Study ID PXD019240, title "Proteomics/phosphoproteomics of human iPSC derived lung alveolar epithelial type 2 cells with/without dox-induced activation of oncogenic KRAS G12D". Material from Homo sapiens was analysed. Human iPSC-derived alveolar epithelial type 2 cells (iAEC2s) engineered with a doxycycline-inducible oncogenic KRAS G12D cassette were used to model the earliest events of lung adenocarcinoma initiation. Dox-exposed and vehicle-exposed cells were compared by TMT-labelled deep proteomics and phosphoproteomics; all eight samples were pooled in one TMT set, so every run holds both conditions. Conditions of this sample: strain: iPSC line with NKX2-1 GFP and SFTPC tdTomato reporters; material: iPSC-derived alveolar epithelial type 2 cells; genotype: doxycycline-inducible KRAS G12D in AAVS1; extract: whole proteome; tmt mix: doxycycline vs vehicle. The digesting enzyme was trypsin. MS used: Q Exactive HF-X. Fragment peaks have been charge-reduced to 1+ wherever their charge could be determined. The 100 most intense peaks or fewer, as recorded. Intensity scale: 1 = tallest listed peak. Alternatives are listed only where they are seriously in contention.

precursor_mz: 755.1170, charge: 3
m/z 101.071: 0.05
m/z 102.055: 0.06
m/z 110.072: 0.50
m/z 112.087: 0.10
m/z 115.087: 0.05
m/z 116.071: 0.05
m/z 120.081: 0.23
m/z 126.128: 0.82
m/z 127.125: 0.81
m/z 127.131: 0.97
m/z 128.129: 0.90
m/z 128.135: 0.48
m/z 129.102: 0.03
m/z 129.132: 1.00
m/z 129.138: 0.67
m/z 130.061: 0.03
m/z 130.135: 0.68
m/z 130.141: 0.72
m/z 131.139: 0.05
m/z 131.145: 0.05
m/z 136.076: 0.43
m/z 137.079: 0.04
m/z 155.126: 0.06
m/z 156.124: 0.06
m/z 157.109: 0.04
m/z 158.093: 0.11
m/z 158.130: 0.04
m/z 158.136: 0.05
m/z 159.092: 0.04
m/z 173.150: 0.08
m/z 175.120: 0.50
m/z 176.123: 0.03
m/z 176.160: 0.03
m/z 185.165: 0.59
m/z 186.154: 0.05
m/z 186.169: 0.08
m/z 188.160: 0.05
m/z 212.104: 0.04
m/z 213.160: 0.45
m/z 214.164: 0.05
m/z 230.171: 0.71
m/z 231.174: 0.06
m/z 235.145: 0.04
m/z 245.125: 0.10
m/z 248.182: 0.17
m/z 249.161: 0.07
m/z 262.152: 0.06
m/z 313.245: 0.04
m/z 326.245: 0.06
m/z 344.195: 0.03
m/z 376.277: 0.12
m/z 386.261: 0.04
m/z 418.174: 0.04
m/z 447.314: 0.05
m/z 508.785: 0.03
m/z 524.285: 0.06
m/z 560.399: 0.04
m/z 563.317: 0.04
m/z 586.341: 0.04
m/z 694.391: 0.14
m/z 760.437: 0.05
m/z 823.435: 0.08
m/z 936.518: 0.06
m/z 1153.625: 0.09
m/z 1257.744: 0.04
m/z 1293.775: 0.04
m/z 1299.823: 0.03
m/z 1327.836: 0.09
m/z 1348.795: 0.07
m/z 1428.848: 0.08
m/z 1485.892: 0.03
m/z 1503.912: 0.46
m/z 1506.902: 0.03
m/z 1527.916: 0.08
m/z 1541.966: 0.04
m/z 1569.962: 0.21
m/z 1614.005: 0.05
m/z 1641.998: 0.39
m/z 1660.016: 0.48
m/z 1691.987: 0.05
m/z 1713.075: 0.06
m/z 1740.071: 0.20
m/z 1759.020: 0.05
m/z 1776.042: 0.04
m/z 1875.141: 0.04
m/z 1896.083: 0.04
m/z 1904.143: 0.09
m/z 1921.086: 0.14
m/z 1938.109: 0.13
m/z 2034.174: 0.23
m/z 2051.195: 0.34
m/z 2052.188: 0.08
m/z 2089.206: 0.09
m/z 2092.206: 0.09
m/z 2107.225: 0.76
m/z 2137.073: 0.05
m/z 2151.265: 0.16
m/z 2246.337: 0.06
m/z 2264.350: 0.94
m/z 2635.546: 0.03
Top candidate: LVLYDRPLK[TMT6plex]IEAVYVSR
Estimated confidence: high, 99%
Chemical formula: C103[13C]4H176N25[15N]O27 | Calculated monoisotopic mass: 2262.3303 Da | Error: -0.5 ppm | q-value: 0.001 | Species: Homo sapiens | Neutral mass: 2262.329 Da
Matched peaks:
imm. E 102.055
imm. R-NH3 112.087
tag reporter 126.128
tag reporter 127.125
tag reporter 127.131
tag reporter 128.129
tag reporter 128.135
tag reporter 129.132
tag reporter 129.138
tag reporter 130.135
tag reporter 130.141
tag reporter 131.139
tag reporter 131.145
imm. Y 136.076
imm. Y 13C 137.079
y(1)-H2O+ 157.109
y(1)-NH3+ 158.093
y(1)+ 175.120
y(1)+ 13C 176.123
a(2)+ 185.165
a(2)+ 13C 186.169
b(2)+ 213.160
b(2)+ 13C 214.164
intact tag 230.171
intact tag 13C 231.174
y(2)-NH3+ 245.125
y(2)+ 262.152
b(3)+ 326.245
y(3)-NH3+ 344.195
y(4)+ 524.285
y(6)+ 694.391
b(6)+ 760.437
y(7)+ 823.435
y(8)+ 936.518
y(9)+ 1293.775
b(9)+ 1327.836
y(11)-H2O+ 1485.892
y(11)+ 1503.912
a(11)+ 1541.966
b(11)+ 1569.962
y(12)-H2O+ 1641.998
y(12)+ 1660.016
b(13)+ 1740.071
y(14)-NH3+ 1921.086
y(14)+ 1938.109
y(15)-NH3+ 2034.174
y(15)+ 2051.195
y(15)+ 13C 2052.188